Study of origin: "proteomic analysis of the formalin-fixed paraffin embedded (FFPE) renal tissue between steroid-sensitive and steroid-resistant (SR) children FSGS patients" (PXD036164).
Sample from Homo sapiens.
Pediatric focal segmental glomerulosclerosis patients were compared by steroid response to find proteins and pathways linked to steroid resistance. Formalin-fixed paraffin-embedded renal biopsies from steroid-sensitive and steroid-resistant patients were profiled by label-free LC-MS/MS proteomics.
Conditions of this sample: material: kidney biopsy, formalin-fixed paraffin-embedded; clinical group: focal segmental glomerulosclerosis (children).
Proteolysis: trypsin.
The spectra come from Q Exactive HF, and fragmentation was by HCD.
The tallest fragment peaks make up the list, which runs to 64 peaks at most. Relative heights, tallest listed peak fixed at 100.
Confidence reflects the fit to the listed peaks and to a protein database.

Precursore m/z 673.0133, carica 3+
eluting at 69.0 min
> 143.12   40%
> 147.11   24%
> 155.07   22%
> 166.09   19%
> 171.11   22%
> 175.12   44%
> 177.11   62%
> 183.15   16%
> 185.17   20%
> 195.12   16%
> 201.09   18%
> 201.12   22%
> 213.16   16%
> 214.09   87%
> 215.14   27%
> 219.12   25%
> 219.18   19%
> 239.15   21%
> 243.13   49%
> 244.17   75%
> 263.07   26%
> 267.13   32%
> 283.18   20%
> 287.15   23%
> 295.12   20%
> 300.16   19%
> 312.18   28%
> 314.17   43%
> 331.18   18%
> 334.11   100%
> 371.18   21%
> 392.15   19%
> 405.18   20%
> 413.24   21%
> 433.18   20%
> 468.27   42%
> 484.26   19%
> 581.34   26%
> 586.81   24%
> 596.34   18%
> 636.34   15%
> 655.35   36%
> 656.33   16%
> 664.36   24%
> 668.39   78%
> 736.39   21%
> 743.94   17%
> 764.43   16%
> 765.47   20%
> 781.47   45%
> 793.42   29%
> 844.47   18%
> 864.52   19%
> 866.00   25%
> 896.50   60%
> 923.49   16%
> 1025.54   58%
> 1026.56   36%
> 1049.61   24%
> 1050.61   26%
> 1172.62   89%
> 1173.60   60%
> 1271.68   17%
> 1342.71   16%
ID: ADM(+15.99)VIEAVFEDLSLK(+27.99)HR
Confidence: probable
Other candidates: -
Modifications: oxidation on M3 and formylation on K15
Monoisotopic mass: 2015.9986 Da
Intensity explained: 40%
Bonds covered: 14 of 16
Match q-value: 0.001
Protein's organism: Homo sapiens
Precursor neutral mass: 2016.018 Da
Order taken from the database: A1-M3
Ion assignments: 175.12 is y1, 300.16 is internal EAV, 312.18 is y2, 314.17 is internal IEA, 334.11 is b3, 405.18 is a4, 413.24 is internal VIEA, 433.18 is b4, 468.27 is y3, 581.34 is y4, 586.81 is y9++, 636.34 is y10++, 668.39 is y5, 736.39 is y12++, 764.43 is y6-NH3, 781.47 is y6, 896.50 is y7, 1025.54 is y8, 1172.62 is y9, 1271.68 is y10, 1342.71 is y11